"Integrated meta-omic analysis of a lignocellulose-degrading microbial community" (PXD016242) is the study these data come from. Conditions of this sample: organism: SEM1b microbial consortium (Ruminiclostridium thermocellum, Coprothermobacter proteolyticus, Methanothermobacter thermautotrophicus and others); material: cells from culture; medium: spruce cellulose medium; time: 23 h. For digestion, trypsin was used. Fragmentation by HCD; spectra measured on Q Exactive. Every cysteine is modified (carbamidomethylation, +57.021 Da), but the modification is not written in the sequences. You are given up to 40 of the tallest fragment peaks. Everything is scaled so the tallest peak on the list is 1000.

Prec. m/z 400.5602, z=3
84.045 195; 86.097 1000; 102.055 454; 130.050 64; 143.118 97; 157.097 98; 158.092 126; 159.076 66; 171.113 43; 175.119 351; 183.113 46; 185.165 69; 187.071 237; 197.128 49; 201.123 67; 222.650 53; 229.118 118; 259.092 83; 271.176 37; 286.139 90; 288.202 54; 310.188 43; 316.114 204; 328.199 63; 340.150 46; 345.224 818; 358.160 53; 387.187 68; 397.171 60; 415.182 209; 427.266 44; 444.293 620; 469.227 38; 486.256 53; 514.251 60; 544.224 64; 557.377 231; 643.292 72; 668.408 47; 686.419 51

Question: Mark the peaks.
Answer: y(1) +R 175.119, y(2) +L 288.202, y(3) +G 345.224, y(4) +V 444.293, y(4)++ 222.650, y(5) +I 557.377, y(6) +E 686.419, b(2) +VG 157.097, b(3) +E 286.139, b(4) +E 415.182, b(5) +V 514.251, b(6) +E 643.292, y(1)-NH3 158.092, y(2)-NH3 271.176, y(3)-NH3 328.199, y(4)-NH3 427.266, y(6)-H2O 668.408, b(4)-H2O 397.171, a(4) 387.187, a(5) 486.256, internal-GL-CO 143.118, internal-GE-CO 159.076, internal-GL 171.113, internal-GE 187.071, internal-EV-CO 201.123, internal-EV 229.118, internal-EE 259.092, internal-GEE 316.114, internal-EEV-H2O 340.150, internal-EEV 358.160, E-H2O immonium 84.045, L/I immonium 86.097, E immonium 102.055

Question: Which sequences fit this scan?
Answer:
1. VGEEVEIVGLR, probability 99%

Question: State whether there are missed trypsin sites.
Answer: Count: 0.